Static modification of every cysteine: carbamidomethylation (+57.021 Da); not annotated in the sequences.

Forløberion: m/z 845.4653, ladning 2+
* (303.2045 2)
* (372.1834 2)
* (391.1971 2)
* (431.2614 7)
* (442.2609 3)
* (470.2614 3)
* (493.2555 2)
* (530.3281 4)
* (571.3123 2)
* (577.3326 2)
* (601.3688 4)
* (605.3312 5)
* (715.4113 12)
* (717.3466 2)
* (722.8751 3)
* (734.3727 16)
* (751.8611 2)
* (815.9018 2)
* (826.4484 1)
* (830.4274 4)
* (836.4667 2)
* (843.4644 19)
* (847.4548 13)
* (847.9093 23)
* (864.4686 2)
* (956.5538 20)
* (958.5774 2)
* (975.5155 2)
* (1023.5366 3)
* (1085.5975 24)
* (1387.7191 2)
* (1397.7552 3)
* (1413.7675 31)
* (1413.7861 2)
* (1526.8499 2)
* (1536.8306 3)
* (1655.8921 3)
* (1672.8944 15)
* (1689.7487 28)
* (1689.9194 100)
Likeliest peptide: YINK[hydroxyisobutyryl]EIQNAVQGVK
Match confidence: high
Mods: hydroxyisobutyrylation on K4; Molecular formula: C75H124N20O24; Precursor error: +3.7 ppm; Backbone bonds with an ion: 12 of 13; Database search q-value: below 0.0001; Organism: Mus musculus; Observed mass: 1688.916 Da; Stretches of unproven order: V13-K14
Assignments:
* (303.2045 2) y3
* (372.1834 2) ?
* (391.1971 2) b3
* (431.2614 7) y4
* (442.2609 3) ?
* (470.2614 3) y9-17^2
* (493.2555 2) ?
* (530.3281 4) y5
* (571.3123 2) internal INK[hydroxyisobutyryl]E
* (577.3326 2) a4
* (601.3688 4) y6
* (605.3312 5) b4
* (715.4113 12) y7
* (717.3466 2) b5-17
* (722.8751 3) b12^2
* (734.3727 16) b5
* (751.8611 2) ?
* (815.9018 2) ?
* (826.4484 1) y8-17
* (830.4274 4) b6-17
* (836.4667 2) precursor-18^2
* (843.4644 19) y8
* (847.4548 13) b6
* (847.9093 23) ?
* (864.4686 2) ?
* (956.5538 20) y9
* (958.5774 2) ?
* (975.5155 2) b7
* (1023.5366 3) ?
* (1085.5975 24) y10
* (1387.7191 2) b11
* (1397.7552 3) ?
* (1413.7675 31) y12
* (1413.7861 2) ?
* (1526.8499 2) y13
* (1536.8306 3) ?
* (1655.8921 3) ?
* (1672.8944 15) ?
* (1689.7487 28) ?
* (1689.9194 100) precursor

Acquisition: The sample material stems from Mus musculus. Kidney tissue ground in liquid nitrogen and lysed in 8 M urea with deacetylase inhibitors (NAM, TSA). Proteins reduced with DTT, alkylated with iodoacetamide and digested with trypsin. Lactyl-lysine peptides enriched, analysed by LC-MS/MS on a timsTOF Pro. Sample conditions: material: kidney. Protease: trypsin. Data acquired on timsTOF Pro. Peaks come from MaxQuant's processed lists, in which most multiply charged fragments are given as 1+.